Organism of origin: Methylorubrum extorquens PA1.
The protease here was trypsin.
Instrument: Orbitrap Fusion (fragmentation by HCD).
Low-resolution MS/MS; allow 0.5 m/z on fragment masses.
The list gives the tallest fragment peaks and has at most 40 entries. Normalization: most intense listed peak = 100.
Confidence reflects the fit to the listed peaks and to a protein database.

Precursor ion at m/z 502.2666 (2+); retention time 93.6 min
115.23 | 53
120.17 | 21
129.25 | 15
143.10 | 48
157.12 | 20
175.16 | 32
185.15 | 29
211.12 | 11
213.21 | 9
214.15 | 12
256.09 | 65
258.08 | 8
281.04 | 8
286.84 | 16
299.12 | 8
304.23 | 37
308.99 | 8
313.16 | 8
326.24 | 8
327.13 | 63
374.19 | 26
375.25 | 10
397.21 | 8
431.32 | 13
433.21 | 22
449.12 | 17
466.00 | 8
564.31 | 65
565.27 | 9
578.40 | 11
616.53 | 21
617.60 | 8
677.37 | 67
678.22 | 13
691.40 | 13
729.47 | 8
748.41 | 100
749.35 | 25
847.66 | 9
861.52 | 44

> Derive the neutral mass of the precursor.
1002.519 Da [(m/z − 1.00728) × 2].

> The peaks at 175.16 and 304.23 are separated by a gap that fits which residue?
Gap: 129.07 | Match: glutamate (E) | Residue mass: 129.04

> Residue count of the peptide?
Number of residues: 8.

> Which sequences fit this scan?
{"(cam)-VVALMEER": "90%"}

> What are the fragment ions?
129.25 (a1) | 157.12 (b1) | 175.16 (y1) | 256.09 (b2) | 299.12 (a3) | 304.23 (y2) | 327.13 (b3) | 433.21 (y3) | 564.31 (y4) | 565.27 (y4 13C) | 677.37 (y5) | 678.22 (y5 13C) | 748.41 (y6) | 749.35 (y6 13C)

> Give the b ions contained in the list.
b1, b2 and b3.